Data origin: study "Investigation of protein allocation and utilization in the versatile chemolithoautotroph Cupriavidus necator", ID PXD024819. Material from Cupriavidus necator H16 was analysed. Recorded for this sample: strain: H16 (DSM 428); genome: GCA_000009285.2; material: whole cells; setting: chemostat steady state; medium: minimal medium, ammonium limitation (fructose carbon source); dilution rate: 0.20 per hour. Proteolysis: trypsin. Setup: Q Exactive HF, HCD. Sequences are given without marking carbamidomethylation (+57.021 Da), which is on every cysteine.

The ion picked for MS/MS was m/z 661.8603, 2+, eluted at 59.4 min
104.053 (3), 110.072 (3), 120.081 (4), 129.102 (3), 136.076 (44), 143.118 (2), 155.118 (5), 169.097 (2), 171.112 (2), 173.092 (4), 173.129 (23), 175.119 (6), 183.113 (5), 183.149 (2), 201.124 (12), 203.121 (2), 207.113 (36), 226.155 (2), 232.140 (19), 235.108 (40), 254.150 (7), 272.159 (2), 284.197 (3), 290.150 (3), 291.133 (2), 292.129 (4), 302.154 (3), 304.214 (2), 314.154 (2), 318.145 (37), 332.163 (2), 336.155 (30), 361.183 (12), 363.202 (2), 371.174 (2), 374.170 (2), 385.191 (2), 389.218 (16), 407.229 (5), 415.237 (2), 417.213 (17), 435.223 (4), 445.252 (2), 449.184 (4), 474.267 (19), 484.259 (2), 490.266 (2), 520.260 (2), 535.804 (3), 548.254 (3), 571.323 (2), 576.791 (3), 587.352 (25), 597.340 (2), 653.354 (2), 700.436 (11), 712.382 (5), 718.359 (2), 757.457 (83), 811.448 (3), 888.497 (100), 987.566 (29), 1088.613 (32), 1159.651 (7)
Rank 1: YATVMGLLLEGR - confident, 99%
Modifications: none
Elemental formula: C59H99N15O17S
Explained intensity: 89%
Bond coverage: 11 of 11
Protein match: Cell division protein FtsA (ftsA, Q0K6M8)
Residues: 368-379
Organism: Cupriavidus necator
Measured neutral mass: 1321.706 Da
Residues whose order the peaks leave open: none
Interpreted peaks:
104.053 imm. M
136.076 imm. Y
143.118 int GL-CO
171.112 int GL
173.092 int AT
173.129 int TV-CO
175.119 y1
183.113 int TV-H2O
201.124 int TV
207.113 a2
232.140 y2
235.108 b2
254.150 int ATV-H2O
272.159 int ATV
284.197 int GLL
302.154 int MGL
314.154 int TVM-H2O
318.145 b3-H2O
332.163 int TVM
336.155 b3
361.183 y3
407.229 a4
415.237 int MGLL
417.213 b4-H2O
435.223 b4
474.267 y4
535.804 y10-H2O++
548.254 b5-H2O
571.323 y11-H2O++
587.352 y5
653.354 parent-NH3++
700.436 y6
718.359 b7-H2O
757.457 y7
888.497 y8
987.566 y9
1088.613 y10
1159.651 y11